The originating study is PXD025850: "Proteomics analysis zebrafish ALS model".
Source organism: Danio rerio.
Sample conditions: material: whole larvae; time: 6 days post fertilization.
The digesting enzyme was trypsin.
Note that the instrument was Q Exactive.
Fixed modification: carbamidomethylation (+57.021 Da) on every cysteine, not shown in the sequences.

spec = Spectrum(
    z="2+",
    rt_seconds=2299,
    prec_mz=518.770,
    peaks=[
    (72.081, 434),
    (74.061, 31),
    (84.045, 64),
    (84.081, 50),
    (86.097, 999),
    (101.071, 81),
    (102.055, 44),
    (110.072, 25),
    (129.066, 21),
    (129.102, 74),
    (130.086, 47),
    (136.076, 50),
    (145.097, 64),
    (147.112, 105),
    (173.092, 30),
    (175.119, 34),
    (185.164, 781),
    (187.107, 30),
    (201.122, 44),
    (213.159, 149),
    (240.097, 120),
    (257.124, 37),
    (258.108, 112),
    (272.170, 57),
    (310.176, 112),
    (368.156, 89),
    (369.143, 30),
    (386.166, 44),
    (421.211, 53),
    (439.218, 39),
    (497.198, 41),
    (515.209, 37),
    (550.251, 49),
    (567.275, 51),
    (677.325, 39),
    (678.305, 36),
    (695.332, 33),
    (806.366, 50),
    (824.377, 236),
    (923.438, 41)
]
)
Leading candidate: LVEQQEYK, very high, 99%
Calculated mass: 1035.5237 Da | Intensity explained: 91% | Species: Danio rerio
Peak assignments:
72.081 → imm V
84.045 → imm E-H2O
84.081 → imm K-NH3
86.097 → imm L/I
101.071 → imm Q
102.055 → imm E
129.102 → y1-H2O
130.086 → y1-NH3
136.076 → imm Y
147.112 → y1
185.164 → a2
213.159 → b2
240.097 → internal EQ-H2O
257.124 → internal QQ
258.108 → internal EQ
310.176 → y2
368.156 → internal EQQ-H2O
386.166 → internal EQQ
421.211 → y3-H2O
439.218 → y3
515.209 → internal EQQE
550.251 → y4-NH3
567.275 → y4
677.325 → y5-H2O
678.305 → y5-NH3
695.332 → y5
806.366 → y6-H2O
824.377 → y6
923.438 → y7